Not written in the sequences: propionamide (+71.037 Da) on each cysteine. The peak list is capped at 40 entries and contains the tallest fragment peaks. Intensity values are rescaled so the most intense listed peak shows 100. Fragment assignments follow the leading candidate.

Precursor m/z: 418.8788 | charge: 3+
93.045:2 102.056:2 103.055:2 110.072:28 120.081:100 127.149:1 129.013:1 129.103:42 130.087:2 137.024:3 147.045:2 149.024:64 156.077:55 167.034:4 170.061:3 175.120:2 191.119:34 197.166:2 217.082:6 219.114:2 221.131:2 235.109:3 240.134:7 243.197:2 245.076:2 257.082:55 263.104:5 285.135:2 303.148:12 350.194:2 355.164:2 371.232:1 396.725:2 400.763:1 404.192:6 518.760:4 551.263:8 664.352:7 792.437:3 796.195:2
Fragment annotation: 120.08: imm F; 156.08: y1; 191.12: a2; 110.07: imm H; 303.15: y2; 551.26: y4; 664.35: y5; 404.19: y3; 217.08: int. DE-CO; 263.10: int. FD; 518.76: y8^2+; 792.44: y6; 235.11: int. FD-CO; 102.06: imm E; 396.73: y6^2+; 245.08: int. DE; 219.11: b2; 285.14: y2-H2O; 371.23: int. EKL
Proposed sequence: AFDEKLFTFH
Estimated confidence: 99%
Could also be: none
Chemical formula: C61H83N13O16 | Precursor error: +5.2 ppm | Matched intensity: 58% | Backbone bonds with an ion: 7 of 9 | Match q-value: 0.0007 | Protein match: Albumin (ALB, P02769) | Residues: 524-533 | Termini: one end was not made by the enzyme | Order taken from the database: A1-F2, D3-E4

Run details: Sample source (organism): Homo sapiens. Experimental condition: material: primary hepatic stellate cells; treatment: recombinant His-tagged TSG-6; time: 2 h; extract: anti-His tag co-immunoprecipitation. The protease used was trypsin. Acquisition details: instrument Orbitrap Fusion, fragmentation HCD.